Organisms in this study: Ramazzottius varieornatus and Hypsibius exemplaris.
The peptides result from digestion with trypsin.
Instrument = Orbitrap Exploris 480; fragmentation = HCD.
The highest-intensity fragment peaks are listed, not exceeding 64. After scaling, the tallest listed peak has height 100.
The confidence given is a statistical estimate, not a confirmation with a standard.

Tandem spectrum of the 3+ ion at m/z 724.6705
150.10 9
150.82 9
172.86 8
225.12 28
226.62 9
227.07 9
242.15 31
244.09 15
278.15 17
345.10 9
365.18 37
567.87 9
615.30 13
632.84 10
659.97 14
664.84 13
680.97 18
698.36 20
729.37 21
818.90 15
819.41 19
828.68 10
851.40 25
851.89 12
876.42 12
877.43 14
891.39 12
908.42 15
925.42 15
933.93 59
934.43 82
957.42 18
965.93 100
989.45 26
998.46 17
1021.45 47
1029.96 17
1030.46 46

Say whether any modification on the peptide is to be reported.
Yes, list oxidation on M9.

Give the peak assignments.
b2-17 225.12, b2 242.15, QD internal 244.09, y2 278.15, DDN internal 345.10, y3 365.18, y10^2 615.30, y11^2 664.84, y6 698.36, y12^2 729.37, y15-64^2 876.42, y15^2 908.42, y16-64^2 933.93, y16-64^2 iso1 934.43, y16-17^2 957.42, y16^2 965.93, y17-17^2 1021.45, y17^2 1029.96

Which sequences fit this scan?
IQDDNEEVM(+15.99)RLDGYLSMK
Chance of being right: 0.99

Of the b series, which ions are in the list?
b2.